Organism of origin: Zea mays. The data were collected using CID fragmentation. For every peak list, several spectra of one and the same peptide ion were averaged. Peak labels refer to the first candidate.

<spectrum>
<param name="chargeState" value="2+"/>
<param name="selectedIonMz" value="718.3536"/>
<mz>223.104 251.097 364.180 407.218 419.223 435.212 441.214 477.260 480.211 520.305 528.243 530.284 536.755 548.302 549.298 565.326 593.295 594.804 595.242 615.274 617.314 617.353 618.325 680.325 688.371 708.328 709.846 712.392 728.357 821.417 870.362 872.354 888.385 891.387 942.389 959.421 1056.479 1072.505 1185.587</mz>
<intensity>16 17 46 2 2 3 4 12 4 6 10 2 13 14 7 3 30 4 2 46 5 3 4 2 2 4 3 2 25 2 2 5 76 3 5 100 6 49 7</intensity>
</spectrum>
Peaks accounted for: {"223.10": "a2", "251.10": "b2", "364.18": "b3", "441.21": "y3", "477.26": "b4", "480.21": "y8 2+", "520.31": "a5", "528.24": "y4", "530.28": "b5-H2O", "536.76": "y9 2+", "548.30": "b5", "549.30": "b5 isotope", "593.30": "y10 2+", "615.27": "y5", "680.33": "a6", "708.33": "b6", "728.36": "y6", "821.42": "b7", "888.39": "y7", "942.39": "y8-NH3", "959.42": "y8", "1072.51": "y9", "1185.59": "y10"}
First choice: SYLLAC(cam)ISSHER
How sure: high, 99%
Chemical formula: C61H98N18O20S | Explained intensity: 90%